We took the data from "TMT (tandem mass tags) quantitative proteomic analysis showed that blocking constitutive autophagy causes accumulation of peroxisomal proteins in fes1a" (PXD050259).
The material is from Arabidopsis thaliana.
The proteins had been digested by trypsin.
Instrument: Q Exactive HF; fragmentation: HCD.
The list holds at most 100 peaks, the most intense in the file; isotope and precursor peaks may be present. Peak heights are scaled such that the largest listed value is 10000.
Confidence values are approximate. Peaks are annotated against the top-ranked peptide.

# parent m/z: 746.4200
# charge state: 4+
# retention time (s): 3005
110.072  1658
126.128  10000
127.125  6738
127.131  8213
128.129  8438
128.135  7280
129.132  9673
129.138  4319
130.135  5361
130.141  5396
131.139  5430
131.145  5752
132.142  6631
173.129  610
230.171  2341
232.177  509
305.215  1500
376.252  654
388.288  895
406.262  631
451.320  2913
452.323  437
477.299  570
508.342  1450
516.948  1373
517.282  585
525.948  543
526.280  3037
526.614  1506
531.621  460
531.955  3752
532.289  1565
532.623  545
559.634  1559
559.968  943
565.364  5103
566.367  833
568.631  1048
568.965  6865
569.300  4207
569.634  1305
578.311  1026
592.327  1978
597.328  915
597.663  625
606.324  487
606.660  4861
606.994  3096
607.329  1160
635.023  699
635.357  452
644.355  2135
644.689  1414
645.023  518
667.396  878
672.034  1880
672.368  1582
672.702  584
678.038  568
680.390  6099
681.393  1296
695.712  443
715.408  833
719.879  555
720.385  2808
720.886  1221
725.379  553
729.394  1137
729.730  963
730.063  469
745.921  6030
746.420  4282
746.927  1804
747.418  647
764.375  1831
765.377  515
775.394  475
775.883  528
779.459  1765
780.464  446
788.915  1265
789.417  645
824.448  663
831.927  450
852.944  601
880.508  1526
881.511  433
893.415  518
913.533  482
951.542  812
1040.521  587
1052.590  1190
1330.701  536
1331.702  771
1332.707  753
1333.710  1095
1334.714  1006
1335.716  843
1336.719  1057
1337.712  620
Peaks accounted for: 451.32 y1, 508.34 y2, 565.36 y3, 680.39 y4, 779.46 y5, 880.51 y6, 951.54 y7, 1052.59 y8, 406.26 b1, 477.30 b2, 592.33 b3, 764.38 b5, 893.42 b6, 720.39 b9++, 788.92 b10++, 526.28 b10+++, 852.94 b11++, 568.97 b11+++, 606.66 b12+++, 644.36 b13+++, 678.04 b14+++, 110.07 Imm-H, 305.22 tag ion, 126.13 tag reporter, 127.13 tag reporter, 127.13 tag reporter, 128.13 tag reporter, 128.14 tag reporter, 129.13 tag reporter, 129.14 tag reporter, 130.14 tag reporter, 130.14 tag reporter, 131.14 tag reporter, 131.15 tag reporter, 132.14 tag reporter, 452.32 y1 13C, 526.61 b10+++ 13C, 566.37 y3 13C, 569.30 b11+++ 13C, 569.63 b11+++ 13C2, 606.99 b12+++ 13C, 607.33 b12+++ 13C2, 644.69 b13+++ 13C, 645.02 b13+++ 13C2, 681.39 y4 13C, 720.89 b9++ 13C, 765.38 b5 13C, 780.46 y5 13C, 789.42 b10++ 13C, 881.51 y6 13C
Peptide call: [+304.2071]-TADGDEGGK[+304.2071]HQLITATVN[+0.9840]GGK[+304.2071], 90%
Formula: C109[13C]21H215N29[15N]6O43
Intensity explained: 74%
Bonds covered: 17 of 20
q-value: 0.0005
Neutral mass: 2981.651 Da
Order not fixed by the main ion series: G4-D5, G7-K9